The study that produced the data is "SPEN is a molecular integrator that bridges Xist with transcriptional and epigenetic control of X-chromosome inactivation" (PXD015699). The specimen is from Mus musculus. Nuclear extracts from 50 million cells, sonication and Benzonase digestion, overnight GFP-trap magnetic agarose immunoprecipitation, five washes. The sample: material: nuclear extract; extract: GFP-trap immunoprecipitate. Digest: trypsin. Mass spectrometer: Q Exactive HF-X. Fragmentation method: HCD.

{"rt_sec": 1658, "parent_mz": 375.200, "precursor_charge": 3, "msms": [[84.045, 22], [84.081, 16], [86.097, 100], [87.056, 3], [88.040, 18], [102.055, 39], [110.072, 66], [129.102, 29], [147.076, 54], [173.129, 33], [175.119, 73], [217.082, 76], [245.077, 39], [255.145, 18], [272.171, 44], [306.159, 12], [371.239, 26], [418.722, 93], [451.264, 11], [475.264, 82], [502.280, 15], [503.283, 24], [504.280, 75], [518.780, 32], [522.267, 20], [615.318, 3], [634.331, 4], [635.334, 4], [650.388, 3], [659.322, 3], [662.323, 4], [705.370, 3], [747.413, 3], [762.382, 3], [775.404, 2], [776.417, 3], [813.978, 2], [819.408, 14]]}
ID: SSLGGRDLYR - 99%
Chemical formula: C47H78N16O16
Share of listed intensity explained: 45%
Cleavages seen: 5 of 9
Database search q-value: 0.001
Assignments: {"y1+ +R": 175.119, "y3+ +LY": 451.264, "y7++": 418.722, "y8++ +L": 475.264, "y9++ +S": 518.780, "y5-NH3+": 705.370, "y6-NH3+": 762.382, "y7-NH3+": 819.408, "a2+": 147.076, "L/I immonium": 86.097, "D immonium": 88.040}